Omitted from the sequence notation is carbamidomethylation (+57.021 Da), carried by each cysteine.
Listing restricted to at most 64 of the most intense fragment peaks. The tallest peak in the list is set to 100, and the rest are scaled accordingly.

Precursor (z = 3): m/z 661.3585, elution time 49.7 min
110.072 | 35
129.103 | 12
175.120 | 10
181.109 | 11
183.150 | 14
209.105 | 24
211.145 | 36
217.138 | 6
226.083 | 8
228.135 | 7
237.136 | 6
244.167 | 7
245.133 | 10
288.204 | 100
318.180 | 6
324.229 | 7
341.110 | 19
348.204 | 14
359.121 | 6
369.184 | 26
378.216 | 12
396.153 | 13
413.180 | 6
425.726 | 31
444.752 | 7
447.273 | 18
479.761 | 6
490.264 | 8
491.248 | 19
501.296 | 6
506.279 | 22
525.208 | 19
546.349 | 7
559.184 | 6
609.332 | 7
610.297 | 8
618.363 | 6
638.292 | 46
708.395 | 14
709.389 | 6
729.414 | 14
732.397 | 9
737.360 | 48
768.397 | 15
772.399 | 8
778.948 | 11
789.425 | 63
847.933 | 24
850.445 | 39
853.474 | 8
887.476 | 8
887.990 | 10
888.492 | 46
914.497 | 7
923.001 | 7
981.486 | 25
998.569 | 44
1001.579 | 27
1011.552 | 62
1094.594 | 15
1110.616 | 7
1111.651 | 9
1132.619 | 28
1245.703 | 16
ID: HADSNIVIMLVGNKSDLR - 0.99
Molecular formula: C84H144N26O27S
Calculated mass: 1981.0415 Da
Intensity explained: 62%
Fragment matches: 288.20 y2; 789.43 y7; 737.36 b7; 638.29 b6; 888.49 y8; 850.45 b8; 110.07 imm. H; 425.73 b8^2+; 1132.62 y10; 1001.58 y9; 369.18 b7^2+; 981.49 b9; 209.11 b2; 847.93 b16^2+; 491.25 b9^2+; 525.21 b5; 1245.70 y11; 181.11 a2; 175.12 y1; 245.13 int(IM); 732.40 y6; 887.48 y16^2+; 610.30 a6; 490.26 y4; 772.40 y7-17; 228.14 int(NI); 914.50 y17-17^2+; 923.00 y17^2+; 444.75 y8^2+; 501.30 y9^2+; 217.14 int(IM-28); 618.36 y5

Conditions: The sample derives from Homo sapiens. For these spectra the fragmentation method was HCD.